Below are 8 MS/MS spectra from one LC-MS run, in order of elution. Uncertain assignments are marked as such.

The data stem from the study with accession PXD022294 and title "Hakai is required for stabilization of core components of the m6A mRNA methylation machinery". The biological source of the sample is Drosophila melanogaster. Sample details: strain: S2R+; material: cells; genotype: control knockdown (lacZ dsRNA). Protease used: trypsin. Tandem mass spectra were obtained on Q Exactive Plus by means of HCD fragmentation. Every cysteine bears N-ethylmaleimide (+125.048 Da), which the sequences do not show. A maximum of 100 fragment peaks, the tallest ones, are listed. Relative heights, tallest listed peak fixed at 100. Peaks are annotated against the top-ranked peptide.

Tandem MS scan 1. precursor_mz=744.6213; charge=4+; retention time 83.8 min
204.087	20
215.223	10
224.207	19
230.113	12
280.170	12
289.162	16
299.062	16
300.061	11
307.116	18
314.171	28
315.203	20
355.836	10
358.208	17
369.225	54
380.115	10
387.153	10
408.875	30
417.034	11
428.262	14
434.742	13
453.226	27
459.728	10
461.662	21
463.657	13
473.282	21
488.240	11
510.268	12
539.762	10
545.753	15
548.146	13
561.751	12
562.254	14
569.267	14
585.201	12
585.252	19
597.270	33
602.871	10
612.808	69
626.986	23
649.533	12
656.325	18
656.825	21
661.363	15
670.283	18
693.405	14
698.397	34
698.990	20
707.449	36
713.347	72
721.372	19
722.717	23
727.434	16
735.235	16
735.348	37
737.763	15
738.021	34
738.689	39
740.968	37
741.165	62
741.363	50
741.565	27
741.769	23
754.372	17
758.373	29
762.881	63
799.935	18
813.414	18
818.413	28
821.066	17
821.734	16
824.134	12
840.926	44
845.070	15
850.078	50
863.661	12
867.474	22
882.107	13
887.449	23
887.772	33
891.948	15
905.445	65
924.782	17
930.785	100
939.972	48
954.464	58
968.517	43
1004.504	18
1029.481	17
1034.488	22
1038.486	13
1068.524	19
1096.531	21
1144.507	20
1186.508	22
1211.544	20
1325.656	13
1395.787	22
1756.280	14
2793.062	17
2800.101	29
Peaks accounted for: 434.742 [y7++], 612.808 [y11++], 408.875 [y11+++], 656.325 [y12++ +S], 713.347 [y13++ +N], 762.881 [y14++ +V], 840.926 [y16++ +GV], 939.972 [y18++ +PT], 626.986 [y18+++], 1004.504 [y19++ +E], 1068.524 [y20++ +Q], 758.373 [y21+++ +H], 821.066 [y23+++ +ST], 850.078 [y24+++ +S], 887.772 [y25+++ +L], 930.785 [y26+++ +E], 954.464 [y27+++ +A], 314.171 [b3+ +IAE], 1096.531 [b10+], 754.372 [y14-NH3++], 539.762 [b10-H2O++], 656.825 [y12++ 13C]
Candidate: IAELSSTHQEPTGVVNSPSGDSQQPRPR via the M+1 peak (confidence 98%)
Matched intensity: 33%
From protein: Lysosomal-trafficking regulator (mv, Q9W060)
Organism: Drosophila melanogaster

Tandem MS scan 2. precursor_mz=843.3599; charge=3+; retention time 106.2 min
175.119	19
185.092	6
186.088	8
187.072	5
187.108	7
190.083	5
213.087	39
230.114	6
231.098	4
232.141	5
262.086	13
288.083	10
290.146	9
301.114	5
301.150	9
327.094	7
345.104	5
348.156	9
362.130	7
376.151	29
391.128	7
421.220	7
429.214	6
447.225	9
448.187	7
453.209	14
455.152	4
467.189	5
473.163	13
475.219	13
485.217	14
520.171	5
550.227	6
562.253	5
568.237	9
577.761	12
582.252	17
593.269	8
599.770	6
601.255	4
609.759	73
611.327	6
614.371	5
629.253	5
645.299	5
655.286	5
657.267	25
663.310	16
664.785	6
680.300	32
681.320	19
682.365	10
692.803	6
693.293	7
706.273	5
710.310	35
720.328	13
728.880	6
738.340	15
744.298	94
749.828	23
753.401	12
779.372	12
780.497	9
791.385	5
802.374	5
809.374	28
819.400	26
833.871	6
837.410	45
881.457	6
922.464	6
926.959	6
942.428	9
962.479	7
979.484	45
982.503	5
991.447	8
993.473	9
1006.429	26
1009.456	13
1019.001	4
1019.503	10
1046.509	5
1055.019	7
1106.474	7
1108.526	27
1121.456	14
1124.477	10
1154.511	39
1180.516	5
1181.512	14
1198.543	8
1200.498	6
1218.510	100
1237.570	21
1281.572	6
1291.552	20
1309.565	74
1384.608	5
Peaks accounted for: 175.119 [y1+ +R], 485.217 [y3+ +YM(+15.99)], 657.267 [y5+ +GD], 744.298 [y6+ +S], 1006.429 [y8+ +YV], 1121.456 [y9+ +D], 1218.510 [y10+ +P], 609.759 [y10++], 467.189 [b4+], 568.237 [b5+ +T], 681.320 [b6+ +L], 738.340 [b7+ +G], 837.410 [b8+ +V], 1009.456 [b10+ +GD], 1124.477 [b11+ +D], 1181.512 [b12+ +G], 1309.565 [b13+ +Q], 655.286 [b13++], 421.220 [y3-CH4SO+], 593.269 [y5-CH4SO+], 680.300 [y6-CH4SO+], 779.372 [y7-CH4SO+], 942.428 [y8-CH4SO+], 1154.511 [y10-CH4SO+], 1200.498 [y10-H2O+], 577.761 [y10-CH4SO++], 664.785 [y11-H2O++], 693.293 [y12-H2O++], 550.227 [b5-H2O+], 663.310 [b6-H2O+], 720.328 [b7-H2O+], 819.400 [b8-H2O+], 991.447 [b10-H2O+], 1106.474 [b11-H2O+], 582.252 [b12-H2O++], 1291.552 [b13-H2O+], 1281.572 [a13+], 185.092 [internal PD-CO], 186.088 [internal GQ], 187.108 [internal VS], 213.087 [internal PD], 288.083 [internal GDD], 301.114 [internal DGQ], 345.104 [internal GDDG], 376.151 [internal PDY], 475.219 [internal PDYV], 562.253 [internal PDYVS]
Candidate: EAEHTLGVGDDGQPDYVSGDYM(+15.99)R via the M+1 peak (confidence 99%)
Matched intensity: 66%
From protein: CLIP-associating protein (chb, Q9NBD7)
Organism: Drosophila melanogaster

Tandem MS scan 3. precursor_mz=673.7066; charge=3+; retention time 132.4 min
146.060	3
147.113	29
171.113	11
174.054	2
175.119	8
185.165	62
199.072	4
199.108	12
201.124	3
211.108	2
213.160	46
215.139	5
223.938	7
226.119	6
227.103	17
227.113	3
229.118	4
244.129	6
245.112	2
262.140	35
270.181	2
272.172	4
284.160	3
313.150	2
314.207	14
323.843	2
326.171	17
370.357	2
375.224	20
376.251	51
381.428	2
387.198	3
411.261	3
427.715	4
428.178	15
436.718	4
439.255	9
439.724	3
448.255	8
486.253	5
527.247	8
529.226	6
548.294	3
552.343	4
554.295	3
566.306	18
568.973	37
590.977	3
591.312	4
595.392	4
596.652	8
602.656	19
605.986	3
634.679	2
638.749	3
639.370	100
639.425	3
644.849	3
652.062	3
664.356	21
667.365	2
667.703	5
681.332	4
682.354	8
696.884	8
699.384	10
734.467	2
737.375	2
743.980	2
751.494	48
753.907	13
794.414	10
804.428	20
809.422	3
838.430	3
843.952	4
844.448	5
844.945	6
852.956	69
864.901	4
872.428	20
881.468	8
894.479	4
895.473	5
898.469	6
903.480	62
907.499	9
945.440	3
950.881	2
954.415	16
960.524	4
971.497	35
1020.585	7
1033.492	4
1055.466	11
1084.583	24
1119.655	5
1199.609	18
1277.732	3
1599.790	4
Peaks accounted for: 175.119 [y1+ +R], 272.172 [y2+ +P], 751.494 [y6+], 376.251 [y6++], 1277.732 [y11+], 639.370 [y11++], 696.884 [y12++ +D], 753.907 [y13++ +N], 804.428 [y14++ +T], 852.956 [y15++ +P], 568.973 [y15+++], 903.480 [y16++ +T], 602.656 [y16+++], 213.160 [b2+ +VI], 314.207 [b3+ +T], 411.261 [b4+ +P], 838.430 [b8+], 734.467 [y6-NH3+], 843.952 [y15-H2O++], 844.448 [y15-NH3++], 894.479 [y16-H2O++], 185.165 [a2+], 667.365 [precursor-H2O+++], 667.703 [precursor-NH3+++], 171.113 [internal TP-CO], 199.108 [internal TP], 215.139 [internal IT], 313.150 [internal PTN], 326.171 [internal DPL], 428.178 [internal PTND], 439.255 [internal DPLL], 527.247 [internal PTNVD], 844.945 [y15-NH3++ 13C]
Candidate: VITPTNDPTNVDPLLRPR via the M+1 peak (confidence 99%)
Matched intensity: 58%
From protein: FXNA-like protease (Dmel\CG11961, Q4U2G8)
Organism: Drosophila melanogaster

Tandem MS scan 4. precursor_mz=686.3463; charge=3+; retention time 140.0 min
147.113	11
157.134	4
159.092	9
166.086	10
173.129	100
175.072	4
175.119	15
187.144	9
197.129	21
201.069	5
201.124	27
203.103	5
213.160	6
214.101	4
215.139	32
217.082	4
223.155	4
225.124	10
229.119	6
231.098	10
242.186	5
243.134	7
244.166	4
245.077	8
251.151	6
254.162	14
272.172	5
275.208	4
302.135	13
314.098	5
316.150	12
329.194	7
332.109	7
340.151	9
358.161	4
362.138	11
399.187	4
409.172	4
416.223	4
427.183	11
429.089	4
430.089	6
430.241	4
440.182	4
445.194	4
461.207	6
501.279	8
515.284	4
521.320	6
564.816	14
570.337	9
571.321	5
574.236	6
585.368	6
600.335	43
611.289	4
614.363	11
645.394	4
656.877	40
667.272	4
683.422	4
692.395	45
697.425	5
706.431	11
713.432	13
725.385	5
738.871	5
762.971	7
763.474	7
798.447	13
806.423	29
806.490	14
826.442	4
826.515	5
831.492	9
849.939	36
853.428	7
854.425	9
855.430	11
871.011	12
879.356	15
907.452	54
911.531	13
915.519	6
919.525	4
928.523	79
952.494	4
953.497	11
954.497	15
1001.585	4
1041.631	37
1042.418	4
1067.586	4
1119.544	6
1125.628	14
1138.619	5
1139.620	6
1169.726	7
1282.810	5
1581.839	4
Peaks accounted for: 175.119 [y1+ +R], 915.519 [y8+], 515.284 [y9++ +N], 564.816 [y10++ +V], 600.335 [y11++ +A], 656.877 [y12++ +L], 692.395 [y13++ +A], 806.423 [y14++ +C], 849.939 [y15++ +S], 907.452 [y16++ +D], 243.134 [b2+ +EL], 358.161 [b3+ +D], 445.194 [b4+ +S], 225.124 [b2-H2O+], 340.151 [b3-H2O+], 427.183 [b4-H2O+], 215.139 [a2+], 316.150 [internal LDS]
Candidate: ELDSCALAVNAQGLSQRR via the M+1 peak (confidence 99%)
Matched intensity: 32%

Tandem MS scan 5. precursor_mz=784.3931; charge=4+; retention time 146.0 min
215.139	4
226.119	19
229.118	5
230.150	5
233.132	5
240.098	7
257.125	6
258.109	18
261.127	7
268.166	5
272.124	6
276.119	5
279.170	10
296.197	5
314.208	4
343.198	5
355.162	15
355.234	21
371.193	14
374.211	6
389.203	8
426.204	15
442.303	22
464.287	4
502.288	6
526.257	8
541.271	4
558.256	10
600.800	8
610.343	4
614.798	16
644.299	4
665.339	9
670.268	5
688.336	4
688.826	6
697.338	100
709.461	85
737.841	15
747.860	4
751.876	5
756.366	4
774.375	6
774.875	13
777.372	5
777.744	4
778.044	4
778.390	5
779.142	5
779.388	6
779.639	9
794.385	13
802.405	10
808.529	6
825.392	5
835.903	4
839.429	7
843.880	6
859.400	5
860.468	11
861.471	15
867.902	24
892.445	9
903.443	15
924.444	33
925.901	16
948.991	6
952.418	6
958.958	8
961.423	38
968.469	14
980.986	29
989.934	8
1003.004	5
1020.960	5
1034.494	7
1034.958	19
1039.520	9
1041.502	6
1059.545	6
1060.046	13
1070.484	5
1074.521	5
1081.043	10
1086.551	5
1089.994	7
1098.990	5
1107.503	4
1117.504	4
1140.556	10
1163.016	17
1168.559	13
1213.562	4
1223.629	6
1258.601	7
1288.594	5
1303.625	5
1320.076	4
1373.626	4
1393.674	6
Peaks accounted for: 442.303 [y4+], 709.461 [y7+ +PAV], 355.234 [y7++], 808.529 [y8+ +V], 925.901 [b18++], 961.423 [b19++ +A], 1034.958 [b20++ +F], 1070.484 [b21++ +A], 1098.990 [b22++ +G], 1163.016 [b23++ +Q], 272.124 [b3-H2O+], 952.418 [b19-H2O++], 779.388 [precursor-H2O++++], 779.639 [precursor-NH3++++], 257.125 [internal AGQ], 268.166 [internal VPA], 296.197 [internal VPV], 389.203 [internal TSIS], 464.287 [internal PAVPV]
Candidate: TTSISADKDSGTHSPYSDAFAGQVPAVPVVK via the M+2 peak (confidence 90%)
Matched intensity: 27%
From protein: Roundabout 1 (robo1, O44924)
Organism: Drosophila melanogaster

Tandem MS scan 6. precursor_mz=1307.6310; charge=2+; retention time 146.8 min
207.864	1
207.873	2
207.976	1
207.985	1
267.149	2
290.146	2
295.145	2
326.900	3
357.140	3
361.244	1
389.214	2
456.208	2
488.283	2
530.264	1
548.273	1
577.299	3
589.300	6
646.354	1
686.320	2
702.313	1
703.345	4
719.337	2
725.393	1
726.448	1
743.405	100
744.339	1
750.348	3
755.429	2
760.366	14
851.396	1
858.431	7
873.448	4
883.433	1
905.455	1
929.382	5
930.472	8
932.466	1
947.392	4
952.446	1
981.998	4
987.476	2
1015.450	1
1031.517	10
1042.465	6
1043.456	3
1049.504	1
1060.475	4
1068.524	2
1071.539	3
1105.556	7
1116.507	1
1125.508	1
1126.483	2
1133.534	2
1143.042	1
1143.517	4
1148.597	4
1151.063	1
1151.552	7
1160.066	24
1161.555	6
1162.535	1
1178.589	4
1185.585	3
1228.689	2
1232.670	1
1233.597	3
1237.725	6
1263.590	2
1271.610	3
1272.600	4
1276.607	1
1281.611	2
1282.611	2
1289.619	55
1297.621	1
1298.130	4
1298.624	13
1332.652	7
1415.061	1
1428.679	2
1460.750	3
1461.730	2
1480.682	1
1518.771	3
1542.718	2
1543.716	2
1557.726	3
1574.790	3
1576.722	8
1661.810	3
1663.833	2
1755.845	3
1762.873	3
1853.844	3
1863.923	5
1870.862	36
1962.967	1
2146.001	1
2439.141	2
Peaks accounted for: 290.146 [y2+ +DR], 389.214 [y3+ +V], 488.283 [y4+ +V], 646.354 [y6+ +GT], 743.405 [y7+ +P], 858.431 [y8+ +D], 1071.539 [y10+ +NV], 1185.585 [y11+ +N], 1332.652 [y12+ +F], 1460.750 [y13+ +K], 1574.790 [y14+ +N], 1661.810 [y15+ +S], 1762.873 [y16+ +T], 1863.923 [y17+ +T], 932.466 [y17++], 981.998 [y18++ +V], 1160.066 [y22++], 1233.597 [y23++ +F], 295.145 [b2+ +FF], 750.348 [b7+], 851.396 [b8+ +T], 952.446 [b9+ +T], 1281.611 [b12+ +SNK], 1428.679 [b13+ +F], 1542.718 [b14+ +N], 1755.845 [b16+ +NV], 1870.862 [b17+ +D], 2439.141 [b23+], 725.393 [y7-H2O+], 1151.063 [y22-H2O++], 1151.552 [y22-NH3++], 1263.590 [b12-H2O+], 1853.844 [b17-NH3+], 267.149 [a2+], 1298.130 [precursor-H2O++], 1298.624 [precursor-NH3++], 357.140 [internal PSGD], 456.208 [internal PSGDV], 1282.611 [b12+ 13C], 1543.716 [b14+ 13C]
Candidate: FFPSGDVTTSNKFNNVDPGTVVDR via the M+1 peak (confidence 99%)
Matched intensity: 54%

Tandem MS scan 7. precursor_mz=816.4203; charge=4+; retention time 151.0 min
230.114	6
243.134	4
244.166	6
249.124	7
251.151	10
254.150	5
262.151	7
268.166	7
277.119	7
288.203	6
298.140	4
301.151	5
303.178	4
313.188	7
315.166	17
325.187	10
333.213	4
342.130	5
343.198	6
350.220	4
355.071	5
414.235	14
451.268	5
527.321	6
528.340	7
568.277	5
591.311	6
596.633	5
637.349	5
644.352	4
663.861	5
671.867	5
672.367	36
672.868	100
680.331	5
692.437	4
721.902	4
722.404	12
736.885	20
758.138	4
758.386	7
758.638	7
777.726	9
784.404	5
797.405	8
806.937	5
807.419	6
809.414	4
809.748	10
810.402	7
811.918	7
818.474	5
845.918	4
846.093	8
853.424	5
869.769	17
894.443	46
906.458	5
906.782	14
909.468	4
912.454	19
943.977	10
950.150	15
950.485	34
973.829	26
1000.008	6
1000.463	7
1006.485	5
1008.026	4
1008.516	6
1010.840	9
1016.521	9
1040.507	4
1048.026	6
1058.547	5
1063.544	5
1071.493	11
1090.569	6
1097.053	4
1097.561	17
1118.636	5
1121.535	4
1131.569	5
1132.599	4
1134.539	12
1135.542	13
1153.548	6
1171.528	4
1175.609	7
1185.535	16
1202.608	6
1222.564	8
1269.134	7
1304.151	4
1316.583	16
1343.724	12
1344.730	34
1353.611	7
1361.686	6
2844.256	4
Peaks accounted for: 262.151 [y2+ +SR], 591.311 [y5+ +LSE], 1063.544 [y9+], 810.402 [y14++], 845.918 [y15++ +A], 894.443 [y16++ +P], 596.633 [y16+++], 943.977 [y17++ +V], 1008.026 [y18++ +K], 1058.547 [y19++ +T], 1175.609 [y21++ +YA], 846.093 [y23+++ +AD], 1304.151 [y24++ +A], 869.769 [y24+++], 912.454 [y25+++ +Q], 950.150 [y26+++ +I], 973.829 [y27+++ +A], 1016.521 [y28+++ +Q], 343.198 [b3+ +LTQ], 414.235 [b4+ +A], 527.321 [b5+ +I], 325.187 [b3-H2O+], 811.918 [precursor-NH3++++], 268.166 [internal VPA], 298.140 [internal PAE], 301.151 [internal TQA], 313.188 [internal QAI], 950.485 [y26+++ 13C]
Candidate: LTQAIQAADYATKVPAEVQEANETKLSESR via the M+1 peak (confidence 98%)
Matched intensity: 32%
From protein: Valine--tRNA ligase (ValRS, Q960E6)
Organism: Drosophila melanogaster

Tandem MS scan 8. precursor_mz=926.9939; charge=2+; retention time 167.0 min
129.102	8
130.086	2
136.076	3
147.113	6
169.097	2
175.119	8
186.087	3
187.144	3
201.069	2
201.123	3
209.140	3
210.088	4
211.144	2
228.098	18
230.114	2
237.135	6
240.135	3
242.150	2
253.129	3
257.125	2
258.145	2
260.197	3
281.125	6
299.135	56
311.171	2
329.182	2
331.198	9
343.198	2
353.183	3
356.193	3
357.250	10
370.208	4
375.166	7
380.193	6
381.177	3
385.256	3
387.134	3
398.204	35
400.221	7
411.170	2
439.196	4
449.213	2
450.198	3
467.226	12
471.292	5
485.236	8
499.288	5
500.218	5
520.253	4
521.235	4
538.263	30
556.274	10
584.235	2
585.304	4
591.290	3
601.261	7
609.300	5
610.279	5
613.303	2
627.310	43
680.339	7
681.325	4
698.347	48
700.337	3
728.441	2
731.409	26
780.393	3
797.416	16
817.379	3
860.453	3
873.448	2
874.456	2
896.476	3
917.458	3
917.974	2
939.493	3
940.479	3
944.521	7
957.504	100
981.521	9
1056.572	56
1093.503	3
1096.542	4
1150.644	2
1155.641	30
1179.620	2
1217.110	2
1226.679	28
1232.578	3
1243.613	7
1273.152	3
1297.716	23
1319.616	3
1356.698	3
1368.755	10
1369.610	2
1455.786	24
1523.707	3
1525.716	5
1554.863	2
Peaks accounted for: 147.113 [y1+ +K], 260.197 [y2+ +L], 357.250 [y3+ +P], 471.292 [y4+ +N], 731.409 [y6+ +PY], 860.453 [y7+ +E], 957.504 [y8+ +P], 1056.572 [y9+ +V], 1155.641 [y10+ +V], 1226.679 [y11+ +A], 1297.716 [y12+ +A], 1368.755 [y13+ +A], 1455.786 [y14+ +S], 1554.863 [y15+ +V], 228.098 [b2+ +(+42.01)-AN], 299.135 [b3+ +A], 398.204 [b4+ +V], 485.236 [b5+ +S], 556.274 [b6+ +A], 627.310 [b7+ +A], 698.347 [b8+ +A], 797.416 [b9+ +V], 896.476 [b10+ +V], 129.102 [y1-H2O+], 130.086 [y1-NH3+], 939.493 [y8-H2O+], 940.479 [y8-NH3+], 210.088 [b2-H2O+], 281.125 [b3-H2O+], 380.193 [b4-H2O+], 381.177 [b4-NH3+], 467.226 [b5-H2O+], 538.263 [b6-H2O+], 609.300 [b7-H2O+], 610.279 [b7-NH3+], 680.339 [b8-H2O+], 681.325 [b8-NH3+], 780.393 [b9-NH3+], 370.208 [a4+], 186.087 [internal NA], 211.144 [internal PL], 230.114 [internal SAA], 240.135 [internal AVS-H2O], 242.150 [internal AAV], 258.145 [internal AVS], 329.182 [internal AVSA], 375.166 [internal PYN], 585.304 [internal PYNPL], 601.261 [internal PEPYN], 136.076 [imm Y]
Candidate: (+42.01)-ANAVSAAAVVPEPYNPLK (confidence 65%)